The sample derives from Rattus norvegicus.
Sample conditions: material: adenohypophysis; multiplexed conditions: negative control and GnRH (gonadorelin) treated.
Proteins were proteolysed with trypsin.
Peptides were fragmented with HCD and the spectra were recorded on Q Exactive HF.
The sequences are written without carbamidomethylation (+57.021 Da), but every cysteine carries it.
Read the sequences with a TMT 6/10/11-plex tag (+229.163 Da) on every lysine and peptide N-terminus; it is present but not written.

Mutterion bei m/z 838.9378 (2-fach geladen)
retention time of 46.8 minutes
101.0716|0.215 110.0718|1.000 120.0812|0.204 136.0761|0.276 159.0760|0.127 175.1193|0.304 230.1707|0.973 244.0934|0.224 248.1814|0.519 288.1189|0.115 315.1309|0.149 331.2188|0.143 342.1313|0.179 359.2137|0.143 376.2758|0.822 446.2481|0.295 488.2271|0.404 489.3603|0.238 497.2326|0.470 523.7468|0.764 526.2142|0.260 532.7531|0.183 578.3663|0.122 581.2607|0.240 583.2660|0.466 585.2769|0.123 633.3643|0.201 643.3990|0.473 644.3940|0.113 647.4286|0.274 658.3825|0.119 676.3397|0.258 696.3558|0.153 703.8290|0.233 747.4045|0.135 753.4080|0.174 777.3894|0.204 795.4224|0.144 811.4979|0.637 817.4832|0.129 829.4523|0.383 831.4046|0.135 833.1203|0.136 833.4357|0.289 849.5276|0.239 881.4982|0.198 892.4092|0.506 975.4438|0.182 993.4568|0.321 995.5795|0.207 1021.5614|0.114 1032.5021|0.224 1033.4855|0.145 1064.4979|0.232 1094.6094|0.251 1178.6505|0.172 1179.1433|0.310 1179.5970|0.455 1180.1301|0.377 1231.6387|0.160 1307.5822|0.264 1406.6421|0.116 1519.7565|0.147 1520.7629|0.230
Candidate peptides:
1) TDLGHILDFTCR: 90%
Modifications: only the fixed ones
Intensity explained: 22%
Cleavages seen: 5 of 11
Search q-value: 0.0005
From protein: Nischarin (Nisch, Q4G017)
Protein positions: 176-187
Organism: Rattus norvegicus
Neutral mass: 1675.861 Da
Order not fixed by the main ion series: L3-H5, I6-D8, F9-C11
Peak labels: 110.0718 [H immonium], 120.0812 [F immonium], 175.1193 [y1], 230.1707 [intact tag], 331.2188 [b1], 446.2481 [b2], 583.2660 [y4], 753.4080 [b5], 1094.6094 [b8], 1231.6387 [y10]